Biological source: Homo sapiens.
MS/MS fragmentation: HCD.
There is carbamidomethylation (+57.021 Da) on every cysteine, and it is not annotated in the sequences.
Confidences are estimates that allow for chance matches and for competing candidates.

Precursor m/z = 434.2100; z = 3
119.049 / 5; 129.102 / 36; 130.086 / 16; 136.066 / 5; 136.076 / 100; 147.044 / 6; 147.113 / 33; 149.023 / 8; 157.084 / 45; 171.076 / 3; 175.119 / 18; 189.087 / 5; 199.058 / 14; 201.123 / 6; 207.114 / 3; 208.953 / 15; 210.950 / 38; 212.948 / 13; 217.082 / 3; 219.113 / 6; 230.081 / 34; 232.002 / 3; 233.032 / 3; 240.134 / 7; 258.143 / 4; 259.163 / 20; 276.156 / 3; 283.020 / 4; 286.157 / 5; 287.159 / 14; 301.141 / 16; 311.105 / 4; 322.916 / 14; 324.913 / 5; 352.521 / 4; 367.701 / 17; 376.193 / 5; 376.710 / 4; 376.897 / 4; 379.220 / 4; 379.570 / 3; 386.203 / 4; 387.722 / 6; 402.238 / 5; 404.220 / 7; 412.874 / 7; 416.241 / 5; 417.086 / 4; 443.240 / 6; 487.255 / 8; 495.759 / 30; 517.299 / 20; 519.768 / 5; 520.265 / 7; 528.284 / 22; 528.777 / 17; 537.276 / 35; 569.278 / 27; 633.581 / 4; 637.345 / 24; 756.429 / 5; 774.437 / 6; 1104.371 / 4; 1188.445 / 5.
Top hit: YM[Oxidation]SEEKLQEK
Confidence: probable
Formula: C55H89N13O21S
Calculated mass: 1299.6017 Da
Share of listed intensity explained: 42%
Species: Homo sapiens
Interpreted peaks:
- y1-H2O, 129.102
- y1-NH3, 130.086
- imm. Y, 136.076
- y1, 147.113
- y2-H2O, 258.143
- y2, 276.156
- b2, 311.105
- y3-H2O, 386.203
- y6^2, 387.722
- precursor-CH4SO^3, 412.874
- y7-H2O^2, 443.240
- y8^2, 495.759
- y4, 517.299
- y9-CH4SO^2, 537.276
- y9^2, 569.278
- y6-H2O, 756.429
- y6, 774.437